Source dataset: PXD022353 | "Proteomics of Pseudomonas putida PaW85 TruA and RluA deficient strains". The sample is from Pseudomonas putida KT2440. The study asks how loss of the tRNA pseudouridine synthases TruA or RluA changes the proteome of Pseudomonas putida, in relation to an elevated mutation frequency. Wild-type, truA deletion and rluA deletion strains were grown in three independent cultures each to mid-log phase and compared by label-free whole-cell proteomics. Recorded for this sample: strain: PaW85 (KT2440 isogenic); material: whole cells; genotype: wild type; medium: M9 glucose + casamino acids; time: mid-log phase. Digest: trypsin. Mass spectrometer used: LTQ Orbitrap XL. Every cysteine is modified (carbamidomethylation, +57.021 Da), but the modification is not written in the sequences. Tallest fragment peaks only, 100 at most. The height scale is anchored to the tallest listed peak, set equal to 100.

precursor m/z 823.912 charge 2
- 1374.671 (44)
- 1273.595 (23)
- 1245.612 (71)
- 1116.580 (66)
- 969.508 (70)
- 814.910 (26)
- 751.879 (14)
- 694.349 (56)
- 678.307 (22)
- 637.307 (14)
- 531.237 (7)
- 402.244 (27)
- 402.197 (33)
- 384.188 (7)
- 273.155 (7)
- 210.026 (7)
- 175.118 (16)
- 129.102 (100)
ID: SGKEEFFKYEGGLR (very strong)
Formula: C75H111N19O23; Calculated mass: 1645.8100 Da; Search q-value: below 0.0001; Observed mass: 1645.809 Da
Annotated peaks:
* 175.118 = y(1)
* 402.244 = y(4)
* 694.349 = y(6)
* 969.508 = y(8)
* 1116.580 = y(9)
* 1245.612 = y(10)
* 1374.671 = y(11)
* 751.879 = y(12)(2+)
* 273.155 = b(3)
* 402.197 = b(4)
* 531.237 = b(5)
* 678.307 = b(6)
* 384.188 = b(4)-18
* 814.910 = precursor-18(2+)